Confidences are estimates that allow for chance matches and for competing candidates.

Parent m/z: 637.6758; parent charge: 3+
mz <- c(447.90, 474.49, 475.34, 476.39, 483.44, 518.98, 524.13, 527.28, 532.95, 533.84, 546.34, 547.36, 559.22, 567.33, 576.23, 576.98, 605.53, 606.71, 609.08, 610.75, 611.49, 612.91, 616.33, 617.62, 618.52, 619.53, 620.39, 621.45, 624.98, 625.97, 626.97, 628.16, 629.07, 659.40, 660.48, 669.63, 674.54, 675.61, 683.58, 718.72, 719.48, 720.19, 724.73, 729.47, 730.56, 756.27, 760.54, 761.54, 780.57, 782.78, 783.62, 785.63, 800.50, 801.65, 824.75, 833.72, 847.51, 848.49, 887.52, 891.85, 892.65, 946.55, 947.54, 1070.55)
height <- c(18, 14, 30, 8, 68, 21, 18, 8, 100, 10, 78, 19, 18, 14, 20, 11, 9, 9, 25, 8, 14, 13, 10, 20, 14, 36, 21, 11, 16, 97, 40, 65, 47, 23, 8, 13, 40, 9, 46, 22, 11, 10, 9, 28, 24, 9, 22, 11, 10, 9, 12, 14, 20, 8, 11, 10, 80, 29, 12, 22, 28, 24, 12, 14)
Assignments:
ion	m/z
y4	475.34
y5 +A	546.34
y6 +I	659.40
y7 +T	760.54
y8 +S	847.51
y9 +V	946.55
b8(2+)	447.90
b9(2+) +A	483.44
b10(2+) +V	532.95
b11(2+) +S	576.23
b13(2+) +TI	683.58
b16(2+) +AQT	833.72
b13-H2O(2+)	674.54
y4 iso1	476.39
y5 iso1	547.36
y6 iso1	660.48
y7 iso1	761.54
y8 iso1	848.49
Top hit: KDSQAIHNAVSTIAQTAR, very high
Theoretical neutral mass: 1909.9970 Da
Bond coverage: 8 of 17
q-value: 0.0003

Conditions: Organism(s): Magallana gigas. Experimental condition: material: gill mitochondria; extract: phosphoprotein-enriched mitochondrial proteins. The digesting enzyme was trypsin. Fragments were measured at unit resolution, so match them within 0.5 m/z.